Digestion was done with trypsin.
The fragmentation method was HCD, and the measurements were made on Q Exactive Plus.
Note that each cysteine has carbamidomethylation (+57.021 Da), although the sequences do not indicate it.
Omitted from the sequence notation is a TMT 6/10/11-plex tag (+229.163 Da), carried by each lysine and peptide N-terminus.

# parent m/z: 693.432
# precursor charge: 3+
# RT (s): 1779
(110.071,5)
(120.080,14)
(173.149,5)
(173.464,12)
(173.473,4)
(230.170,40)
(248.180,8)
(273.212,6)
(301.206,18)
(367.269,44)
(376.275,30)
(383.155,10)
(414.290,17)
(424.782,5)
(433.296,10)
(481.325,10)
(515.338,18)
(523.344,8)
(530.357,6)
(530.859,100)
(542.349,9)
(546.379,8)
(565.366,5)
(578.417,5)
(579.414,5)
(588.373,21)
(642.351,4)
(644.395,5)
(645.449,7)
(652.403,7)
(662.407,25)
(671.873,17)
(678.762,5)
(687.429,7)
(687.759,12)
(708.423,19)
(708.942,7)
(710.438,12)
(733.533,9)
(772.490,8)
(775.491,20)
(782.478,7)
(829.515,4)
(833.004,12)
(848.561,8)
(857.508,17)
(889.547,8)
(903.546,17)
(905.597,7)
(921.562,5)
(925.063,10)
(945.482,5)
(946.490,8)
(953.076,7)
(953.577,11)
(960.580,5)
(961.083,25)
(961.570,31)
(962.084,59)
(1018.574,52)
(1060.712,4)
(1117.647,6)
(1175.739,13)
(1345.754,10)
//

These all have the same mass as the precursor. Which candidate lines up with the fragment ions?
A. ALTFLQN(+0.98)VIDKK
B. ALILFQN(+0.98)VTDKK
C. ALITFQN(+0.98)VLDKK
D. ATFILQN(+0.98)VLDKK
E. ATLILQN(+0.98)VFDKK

A: ALTFLQN(+0.98)VIDKK. How many b and y ions match? 24 for A, 10 for B, 20 for C, 20 for D and 10 for E.

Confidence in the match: secure
Fragment matches:
120.080: imm. F
230.170: whole tag
273.212: a1
301.206: b1
367.269: y2++
376.275: y1
414.290: b2
424.782: y3++
481.325: y4++
515.338: b3
530.859: y5++
588.373: y6++
644.395: b4-H2O
652.403: y7++
662.407: b4
687.429: precursor-H2O+++
687.759: precursor-NH3+++
708.942: y8++
733.533: y2
775.491: b5
782.478: y9++
833.004: y10++
848.561: y3
889.547: y11++
903.546: b6
1018.574: b7
1060.712: y5
1117.647: b8
1175.739: y6
1345.754: b10